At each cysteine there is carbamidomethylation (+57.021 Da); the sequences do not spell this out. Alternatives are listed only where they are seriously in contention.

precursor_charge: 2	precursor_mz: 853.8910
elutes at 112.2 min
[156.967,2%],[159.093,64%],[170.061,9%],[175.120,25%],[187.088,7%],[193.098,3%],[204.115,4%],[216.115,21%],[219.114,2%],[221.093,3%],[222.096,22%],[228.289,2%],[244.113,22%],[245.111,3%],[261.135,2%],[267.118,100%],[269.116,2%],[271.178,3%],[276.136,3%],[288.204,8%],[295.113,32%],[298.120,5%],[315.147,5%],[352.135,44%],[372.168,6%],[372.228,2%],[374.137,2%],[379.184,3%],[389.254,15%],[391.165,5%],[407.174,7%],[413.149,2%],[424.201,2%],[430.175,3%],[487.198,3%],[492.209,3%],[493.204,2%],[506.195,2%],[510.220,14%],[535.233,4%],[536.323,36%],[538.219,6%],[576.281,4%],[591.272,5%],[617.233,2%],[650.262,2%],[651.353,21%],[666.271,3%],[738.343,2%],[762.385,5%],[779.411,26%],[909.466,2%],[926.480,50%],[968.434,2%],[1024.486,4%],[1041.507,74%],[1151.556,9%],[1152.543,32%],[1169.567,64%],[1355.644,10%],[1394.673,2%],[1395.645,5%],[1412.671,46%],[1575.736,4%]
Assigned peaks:
  159.093 immonium W
  175.120 y1
  193.098 YG-CO internal
  221.093 YG internal
  267.118 a2
  271.178 y2-NH3
  276.136 FQ internal
  288.204 y2
  295.113 b2
  315.147 WQ internal
  352.135 b3
  372.168 GWQ internal
  372.228 y3-NH3
  389.254 y3
  391.165 QDF internal
  407.174 YGW internal
  430.175 WQD internal
  487.198 GWQD internal
  492.209 QDFT internal
  506.195 DFQD internal
  510.220 a4
  535.233 YGWQ internal
  536.323 y4
  538.219 b4
  576.281 y9-H2O²⁺
  651.353 y5
  666.271 b5
  762.385 y6-NH3
  779.411 y6
  926.480 y7
  1024.486 y8-NH3
  1041.507 y8
  1151.556 y9-H2O
  1152.543 y9-NH3
  1169.567 y9
  1355.644 y10
  1395.645 y11-NH3
  1412.671 y11
  1575.736 y12
Best match: MYGWQDFQDFTLR [99%]
PTMs: none
Calculated mass: 1705.7559 Da
Mass error: +6.8 ppm
Bonds covered: 12 of 12
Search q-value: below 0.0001
Organism: Bombyx mori

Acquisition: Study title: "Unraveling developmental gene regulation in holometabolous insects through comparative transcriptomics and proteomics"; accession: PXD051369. The sample material stems from Bombyx mori. The sample: material: whole animal; time: egg, freshly laid (white); stage: egg. Proteolysis was carried out with trypsin. The instrument in this experiment was Orbitrap Exploris 480; ions were fragmented by HCD.